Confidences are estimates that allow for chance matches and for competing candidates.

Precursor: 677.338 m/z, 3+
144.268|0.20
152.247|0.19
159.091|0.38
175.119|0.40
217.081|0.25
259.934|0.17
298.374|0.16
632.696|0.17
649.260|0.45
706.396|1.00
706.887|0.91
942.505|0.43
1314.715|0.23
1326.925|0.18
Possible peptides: {"SESEWPPTAALMEANKIR": "60%"}
Measured neutral mass: 2028.992 Da
Peak annotations:
  706.40 y13²⁺
  175.12 y1
  159.09 imm W
  217.08 b2
  1314.72 y12

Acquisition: The origin of the sample is Aspergillus brasiliensis CBS 101740. Sample conditions: strain: CBS 101740; material: conidia; treatment: untreated control; dose: 0 J/cm2. Digest: trypsin. Instrument = Q Exactive HF.